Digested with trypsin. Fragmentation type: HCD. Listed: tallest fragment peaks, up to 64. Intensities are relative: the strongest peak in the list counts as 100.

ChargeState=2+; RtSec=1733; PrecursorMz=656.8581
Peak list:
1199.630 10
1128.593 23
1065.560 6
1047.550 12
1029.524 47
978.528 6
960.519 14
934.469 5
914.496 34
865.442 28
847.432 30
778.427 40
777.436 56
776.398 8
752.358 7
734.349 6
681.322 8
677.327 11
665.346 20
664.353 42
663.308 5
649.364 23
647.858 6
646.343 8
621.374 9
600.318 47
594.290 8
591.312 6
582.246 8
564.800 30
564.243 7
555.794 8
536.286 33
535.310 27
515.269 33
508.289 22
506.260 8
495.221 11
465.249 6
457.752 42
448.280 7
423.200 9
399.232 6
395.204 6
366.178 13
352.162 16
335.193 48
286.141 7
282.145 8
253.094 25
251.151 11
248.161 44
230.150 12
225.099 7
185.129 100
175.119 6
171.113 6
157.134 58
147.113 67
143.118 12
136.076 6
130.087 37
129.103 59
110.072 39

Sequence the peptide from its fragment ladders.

In neutral form, the 2+ precursor at m/z 656.8581 has a mass of 1311.702 Da.

y series (read from the C-terminus; start 19.018, water plus a proton):
y1 147.113: +128.095 = K
y2 248.161: +101.048 = T
y3 335.193: +87.032 = S
y4 448.280: +113.087 = L/I
y5 535.310: +87.030 = S
y6 664.353: +129.043 = E
y7 777.436: +113.083 = L/I
y8 914.496: +137.060 = H
y9 1029.524: +115.028 = D
y10 1128.593: +99.069 = V
y11 1199.630: +71.037 = A
Spacing between the final y ion and MH+: 113.08 = L/I

The b series is read from the N-terminus and starts from a proton (1.007):
b2 185.129: +184.122 = maybe A + L/I; order not shown
b ion 536.286: +351.157 = residues left unassigned
b ion 649.364: +113.078 = L/I
b ion 865.442: +216.078 = maybe C + L/I, or D + T, or E + S; order not shown
b ion 978.528: +113.086 = L/I
b ion 1065.560: +87.032 = S
Difference between MH+ less water and the last b ion: 229.14 = maybe K + T; order not shown

The peptide that matches is IAVDHLESISTK, with a calculated mass of 1311.703 Da. These steps cannot tell L from I.

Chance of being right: 99%
Interpreted peaks:
- y1+, 147.113
- y2+, 248.161
- y3+, 335.193
- y4+, 448.280
- y5+, 535.310
- y6+, 664.353
- y7+, 777.436
- y8+, 914.496
- y8++, 457.752
- y9+, 1029.524
- y9++, 515.269
- y10+, 1128.593
- y10++, 564.800
- y11+, 1199.630
- y11++, 600.318
- b2+, 185.129
- b5+, 536.286
- b6+, 649.364
- b8+, 865.442
- b9+, 978.528
- b10+, 1065.560
- y1-H2O+, 129.103
- y1-NH3+, 130.087
- y2-H2O+, 230.150
- y6-H2O+, 646.343
- y9-H2O++, 506.260
- y10-H2O++, 555.794
- y11-H2O++, 591.312
- b8-H2O+, 847.432
- b9-H2O+, 960.519
- b10-H2O+, 1047.550
- a2+, 157.134
- a5+, 508.289
- a6+, 621.374
- precursor-H2O++, 647.858
- int AV-CO, 143.118
- int AV, 171.113
- int DH-CO, 225.099
- int HL, 251.151
- int DH, 253.094
- int AVD, 286.141
- int VDH, 352.162
- int DHL, 366.178
- int AVDH, 423.200
- int VDHL, 465.249
- int DHLE, 495.221
- imm H, 110.072